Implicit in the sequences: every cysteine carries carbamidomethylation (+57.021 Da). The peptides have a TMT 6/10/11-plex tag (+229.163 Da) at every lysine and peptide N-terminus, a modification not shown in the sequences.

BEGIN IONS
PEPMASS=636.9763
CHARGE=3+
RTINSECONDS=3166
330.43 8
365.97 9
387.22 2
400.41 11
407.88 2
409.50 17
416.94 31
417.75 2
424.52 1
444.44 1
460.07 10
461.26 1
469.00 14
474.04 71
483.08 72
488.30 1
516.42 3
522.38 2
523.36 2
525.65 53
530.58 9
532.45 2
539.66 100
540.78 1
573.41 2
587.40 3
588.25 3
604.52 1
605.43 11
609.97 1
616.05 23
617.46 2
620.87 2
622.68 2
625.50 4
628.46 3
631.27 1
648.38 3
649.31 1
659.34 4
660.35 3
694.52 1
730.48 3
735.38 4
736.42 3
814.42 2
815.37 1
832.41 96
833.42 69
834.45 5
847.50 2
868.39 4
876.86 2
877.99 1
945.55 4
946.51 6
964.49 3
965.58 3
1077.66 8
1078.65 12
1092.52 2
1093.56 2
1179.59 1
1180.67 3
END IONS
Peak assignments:
648.38: y5
735.38: y6
832.41: y7
416.94: y7 2+
945.55: y8
1179.59: y10
522.38: b2
659.34: b3
330.43: b3 2+
730.48: b4
365.97: b4 2+
409.50: b5 2+
964.49: b6
483.08: b6 2+
1077.66: b7
539.66: b7 2+
400.41: b5-H2O 2+
946.51: b6-H2O
530.58: b7-H2O 2+
649.31: y5 M+1
Proposed peptide: YEHASFIPSCTPDR
Estimated confidence: near certain, 99%
Formula: C81[13C]4H126N21[15N]O26S
Calculated mass: 1907.9039 Da
Error: +1.7 ppm
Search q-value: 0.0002
From protein: Rab9 effector protein with kelch motifs (RABEPK, Q7Z6M1)
Position in protein: 87-100
Species: Homo sapiens
Measured neutral mass: 1907.907 Da

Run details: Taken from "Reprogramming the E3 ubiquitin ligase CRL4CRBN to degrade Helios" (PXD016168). Sample origin: Homo sapiens. Recorded for this sample: run type: fraction series; strain: Jurkat; material: cells; health: T-cell acute lymphoblastic leukemia cell line; time: 4 hours; tmt channels: vehicle (DMSO) x3, ALV1 1 µM, ALV2 1 µM; fraction: 16. Protease for the digest: trypsin. Fragmentation by CID; spectra measured on Orbitrap Fusion Lumos. Expect fragment mass errors of up to 0.5 m/z.